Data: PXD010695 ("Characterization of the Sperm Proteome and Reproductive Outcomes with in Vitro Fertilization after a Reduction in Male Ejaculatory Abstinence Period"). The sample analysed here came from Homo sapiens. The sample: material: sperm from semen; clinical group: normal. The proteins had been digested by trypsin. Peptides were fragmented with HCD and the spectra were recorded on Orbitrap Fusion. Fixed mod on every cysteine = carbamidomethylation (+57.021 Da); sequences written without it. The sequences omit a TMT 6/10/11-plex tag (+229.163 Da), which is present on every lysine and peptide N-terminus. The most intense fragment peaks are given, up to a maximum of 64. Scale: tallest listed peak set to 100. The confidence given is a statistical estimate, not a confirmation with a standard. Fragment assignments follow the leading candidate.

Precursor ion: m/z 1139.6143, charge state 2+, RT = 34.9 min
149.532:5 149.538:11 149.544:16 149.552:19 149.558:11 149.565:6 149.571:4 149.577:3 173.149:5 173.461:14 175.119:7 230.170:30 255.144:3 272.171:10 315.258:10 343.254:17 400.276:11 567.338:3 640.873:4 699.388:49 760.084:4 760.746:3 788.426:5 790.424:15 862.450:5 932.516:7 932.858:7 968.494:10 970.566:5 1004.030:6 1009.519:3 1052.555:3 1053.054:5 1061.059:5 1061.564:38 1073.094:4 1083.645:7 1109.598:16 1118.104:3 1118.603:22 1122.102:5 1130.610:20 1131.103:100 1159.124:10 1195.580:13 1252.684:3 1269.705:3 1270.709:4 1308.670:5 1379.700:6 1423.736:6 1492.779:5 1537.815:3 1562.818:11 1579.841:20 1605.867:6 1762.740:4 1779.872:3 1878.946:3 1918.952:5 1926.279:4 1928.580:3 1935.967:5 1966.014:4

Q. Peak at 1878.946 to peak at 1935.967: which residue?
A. The two peaks differ by 57.021; this matches glycine (G), residue mass 57.021.

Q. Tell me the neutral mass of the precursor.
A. 2277.214 Da, from (m/z − 1.00728) × 2.

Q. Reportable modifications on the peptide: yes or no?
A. Nope.

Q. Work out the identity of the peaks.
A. y1 175.119, intact tag 230.170, y2-NH3 255.144, y2 272.171, a1 315.258, b1 343.254, b2 400.276, b5 699.388, y13^2 790.424, b6 862.450, y17^2 968.494, y8 970.566, b16^2 1004.030, b7 1009.519, b17^2 1052.555, b17^2+i 1053.054, y9 1083.645, parent-H2O^2 1130.610, parent-NH3^2 1131.103, b9 1195.580, y11-NH3 1252.684, y11 1269.705, y11+i 1270.709, b10 1308.670, b11 1379.700, b12 1492.779, y13-NH3 1562.818, y13 1579.841, b13 1605.867, y16 1878.946, y17-NH3 1918.952, y17 1935.967

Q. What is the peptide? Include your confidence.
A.
- LGPSDYFGEIALLMNRPR - firm, 99%

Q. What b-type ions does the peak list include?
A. b1, b2, b5, b6, b7, b9, b10, b11, b12, b13, b16 and b17.

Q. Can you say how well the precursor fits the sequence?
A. Theoretical m/z 1139.6144; mass error -0.1 ppm.